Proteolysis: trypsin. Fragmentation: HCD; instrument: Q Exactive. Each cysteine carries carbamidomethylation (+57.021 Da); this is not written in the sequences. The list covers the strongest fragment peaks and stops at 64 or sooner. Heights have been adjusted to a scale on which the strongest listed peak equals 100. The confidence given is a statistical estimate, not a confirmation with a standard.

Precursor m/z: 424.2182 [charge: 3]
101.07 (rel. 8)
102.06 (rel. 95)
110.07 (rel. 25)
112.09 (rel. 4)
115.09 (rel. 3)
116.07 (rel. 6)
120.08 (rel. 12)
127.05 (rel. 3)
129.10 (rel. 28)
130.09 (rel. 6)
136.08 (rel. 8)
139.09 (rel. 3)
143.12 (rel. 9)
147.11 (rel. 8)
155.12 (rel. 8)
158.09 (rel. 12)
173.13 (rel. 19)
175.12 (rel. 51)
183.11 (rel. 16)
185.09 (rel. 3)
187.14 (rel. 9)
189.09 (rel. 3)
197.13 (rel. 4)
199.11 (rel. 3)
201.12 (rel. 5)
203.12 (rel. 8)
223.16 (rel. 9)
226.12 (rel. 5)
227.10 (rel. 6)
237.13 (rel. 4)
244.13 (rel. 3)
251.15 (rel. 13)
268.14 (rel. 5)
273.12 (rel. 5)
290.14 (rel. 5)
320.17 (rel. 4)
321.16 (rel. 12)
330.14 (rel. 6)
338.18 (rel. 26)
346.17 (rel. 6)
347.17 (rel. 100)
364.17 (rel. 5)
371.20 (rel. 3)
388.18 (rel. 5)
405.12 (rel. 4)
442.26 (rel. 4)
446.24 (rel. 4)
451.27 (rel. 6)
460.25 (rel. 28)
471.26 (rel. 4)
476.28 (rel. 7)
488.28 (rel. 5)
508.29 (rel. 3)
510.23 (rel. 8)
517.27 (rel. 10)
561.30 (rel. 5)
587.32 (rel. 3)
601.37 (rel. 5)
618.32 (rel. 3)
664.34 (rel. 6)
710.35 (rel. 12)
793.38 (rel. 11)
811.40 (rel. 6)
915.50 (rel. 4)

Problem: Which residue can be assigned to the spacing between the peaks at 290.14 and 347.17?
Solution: The interval measures 57.03 and matches glycine (G), residue mass 57.02.

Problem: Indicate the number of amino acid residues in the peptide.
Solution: Residues: 12.

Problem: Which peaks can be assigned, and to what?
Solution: 110.07 is immonium H, 112.09 is immonium R-NH3, 158.09 is y1-NH3, 173.13 is a2, 175.12 is y1, 183.11 is b2-H2O, 201.12 is b2, 223.16 is internal HL-CO, 237.13 is internal VH, 251.15 is internal HL, 273.12 is y2-NH3, 290.14 is y2, 320.17 is b3-H2O, 330.14 is y3-NH3, 338.18 is b3, 347.17 is y3, 451.27 is b4, 460.25 is y4, 508.29 is b5, 561.30 is y5, 710.35 is b7, 793.38 is b8-H2O, 811.40 is b8

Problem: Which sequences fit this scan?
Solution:
  TVHLGSDTLGDR (very high, 99%)